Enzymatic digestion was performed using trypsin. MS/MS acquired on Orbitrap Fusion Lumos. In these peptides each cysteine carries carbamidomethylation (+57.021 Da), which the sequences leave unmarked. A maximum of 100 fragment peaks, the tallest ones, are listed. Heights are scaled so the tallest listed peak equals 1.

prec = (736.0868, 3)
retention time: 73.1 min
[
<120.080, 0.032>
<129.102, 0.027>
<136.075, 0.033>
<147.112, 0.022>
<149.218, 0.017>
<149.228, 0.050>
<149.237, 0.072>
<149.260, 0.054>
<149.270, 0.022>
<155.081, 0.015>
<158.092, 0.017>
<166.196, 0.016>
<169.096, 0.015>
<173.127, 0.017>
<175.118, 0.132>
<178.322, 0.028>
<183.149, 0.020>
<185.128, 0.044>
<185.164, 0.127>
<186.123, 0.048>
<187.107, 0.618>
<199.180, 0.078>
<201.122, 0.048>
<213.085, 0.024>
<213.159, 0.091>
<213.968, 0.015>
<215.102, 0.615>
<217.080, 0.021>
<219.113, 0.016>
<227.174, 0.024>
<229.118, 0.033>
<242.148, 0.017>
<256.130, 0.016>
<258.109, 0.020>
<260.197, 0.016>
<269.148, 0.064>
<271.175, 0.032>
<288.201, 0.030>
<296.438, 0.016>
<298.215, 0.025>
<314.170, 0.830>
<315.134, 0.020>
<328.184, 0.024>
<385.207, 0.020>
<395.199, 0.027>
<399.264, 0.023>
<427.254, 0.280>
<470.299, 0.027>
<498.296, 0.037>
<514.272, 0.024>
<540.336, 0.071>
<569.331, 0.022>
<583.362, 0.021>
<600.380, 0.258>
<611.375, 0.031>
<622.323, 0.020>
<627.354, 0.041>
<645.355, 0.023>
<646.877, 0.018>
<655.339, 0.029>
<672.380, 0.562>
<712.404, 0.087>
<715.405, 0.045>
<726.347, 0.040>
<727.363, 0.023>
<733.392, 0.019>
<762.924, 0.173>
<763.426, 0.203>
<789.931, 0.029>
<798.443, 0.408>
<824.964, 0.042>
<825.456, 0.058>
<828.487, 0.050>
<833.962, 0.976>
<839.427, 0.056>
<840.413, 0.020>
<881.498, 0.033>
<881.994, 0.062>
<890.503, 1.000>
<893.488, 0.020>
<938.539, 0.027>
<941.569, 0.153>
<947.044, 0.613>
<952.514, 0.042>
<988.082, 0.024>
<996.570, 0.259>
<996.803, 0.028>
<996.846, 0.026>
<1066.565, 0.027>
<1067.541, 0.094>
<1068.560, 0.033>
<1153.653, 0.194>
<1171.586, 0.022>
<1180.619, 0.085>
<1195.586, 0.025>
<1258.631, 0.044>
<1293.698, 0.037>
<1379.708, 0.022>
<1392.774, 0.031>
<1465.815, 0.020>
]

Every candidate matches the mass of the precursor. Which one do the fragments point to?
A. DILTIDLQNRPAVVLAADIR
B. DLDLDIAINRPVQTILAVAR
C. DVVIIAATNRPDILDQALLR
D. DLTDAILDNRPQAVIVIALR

Option C: DVVIIAATNRPDILDQALLR.

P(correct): 0.99
Marked peaks: {"y16++": 890.503, "y15++": 833.962, "b3": 314.170, "a2": 187.107, "b2": 215.102, "y17++": 947.044, "y14++": 798.443, "b4": 427.254, "y18++": 996.570, "y5": 600.380, "y13++ 13C": 763.426, "y10": 1153.653, "y13++": 762.924, "y8": 941.569, "y1": 175.118, "internal VI-CO": 185.164, "internal VI": 213.159, "y12++": 712.404, "internal II-CO": 199.180, "b5": 540.336, "y16-NH3++": 881.994, "y15-NH3++": 825.456, "y7": 828.487, "internal DI-CO": 201.122, "y6": 715.405, "internal IA": 185.128, "y15-H2O++": 824.964, "y16-H2O++": 881.498, "internal DI": 229.118, "y2-NH3": 271.175, "b6": 611.375, "y2": 288.201, "y14-NH3++": 789.931, "y17-NH3++": 938.539, "internal II": 227.174, "internal PD": 213.085, "y1-NH3": 158.092}